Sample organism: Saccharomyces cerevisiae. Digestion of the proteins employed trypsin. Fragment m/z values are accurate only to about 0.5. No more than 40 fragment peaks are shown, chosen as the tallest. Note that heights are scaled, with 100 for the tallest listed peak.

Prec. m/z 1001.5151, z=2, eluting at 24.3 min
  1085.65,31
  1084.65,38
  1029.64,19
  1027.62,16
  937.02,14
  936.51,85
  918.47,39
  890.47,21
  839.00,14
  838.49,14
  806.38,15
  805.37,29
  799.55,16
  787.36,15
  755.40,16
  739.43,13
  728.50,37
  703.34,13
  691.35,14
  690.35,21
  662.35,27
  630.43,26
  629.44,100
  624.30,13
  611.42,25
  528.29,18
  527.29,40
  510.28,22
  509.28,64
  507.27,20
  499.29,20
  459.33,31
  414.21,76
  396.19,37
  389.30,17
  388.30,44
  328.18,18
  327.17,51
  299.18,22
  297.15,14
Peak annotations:
y3 +K[Carbamidomethyl]AI	388.30
y4 +A	459.33
y6 +GL	629.44
y7 +V	728.50
y8 +A	799.55
y10 +NN	1027.62
y11 +G	1084.65
y16^2+	838.49
b2 +YY	327.17
b3 +S	414.21
b4 +I	527.29
b5 +Y	690.35
b6 +D	805.37
b7 +L	918.47
y6-H2O	611.42
b3-H2O	396.19
b4-H2O	509.28
b6-H2O	787.36
a2	299.18
a4	499.29
a5	662.35
a7	890.47
b4-H2O M+1	510.28
b4 M+1	528.29
y6 M+1	630.43
b6 M+1	806.38
y11 M+1	1085.65
Ranking:
* YYSIYDLGNNAVGLAK[Carbamidomethyl]AI 70%